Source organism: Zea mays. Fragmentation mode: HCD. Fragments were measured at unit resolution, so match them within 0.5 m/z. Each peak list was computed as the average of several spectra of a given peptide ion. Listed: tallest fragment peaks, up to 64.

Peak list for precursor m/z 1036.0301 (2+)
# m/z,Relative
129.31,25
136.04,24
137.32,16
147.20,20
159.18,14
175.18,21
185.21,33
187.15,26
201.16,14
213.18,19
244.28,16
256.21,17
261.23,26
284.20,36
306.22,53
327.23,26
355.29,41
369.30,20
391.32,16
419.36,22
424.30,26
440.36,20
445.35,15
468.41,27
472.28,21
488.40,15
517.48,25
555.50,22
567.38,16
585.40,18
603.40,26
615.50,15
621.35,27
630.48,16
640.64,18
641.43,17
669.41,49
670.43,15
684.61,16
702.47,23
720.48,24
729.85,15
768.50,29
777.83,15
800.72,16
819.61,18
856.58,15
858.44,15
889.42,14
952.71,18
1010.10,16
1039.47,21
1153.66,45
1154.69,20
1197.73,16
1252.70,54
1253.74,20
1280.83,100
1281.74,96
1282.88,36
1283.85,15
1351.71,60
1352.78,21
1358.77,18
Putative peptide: TGFLSDVVVNSALVNMYNK 99%
PTMs: none | Molecular formula: C92H147N23O29S | Calculated monoisotopic mass: 2070.0456 Da | Explained intensity: 43%
Labelled peaks: 136.04 [imm. Y]; 147.20 [y1]; 159.18 [b2]; 244.28 [y2-NH3]; 261.23 [y2]; 306.22 [b3]; 391.32 [a4]; 419.36 [b4]; 424.30 [y3]; 488.40 [b5-H2O]; 603.40 [b6-H2O]; 621.35 [b6]; 669.41 [y5]; 670.43 [y5 13C]; 702.47 [b7-H2O]; 720.48 [b7]; 768.50 [y6]; 819.61 [b8]; 952.71 [y8]; 1039.47 [y9]; 1153.66 [y10]; 1154.69 [y10 13C]; 1252.70 [y11]; 1253.74 [y11 13C]; 1351.71 [y12]; 1352.78 [y12 13C]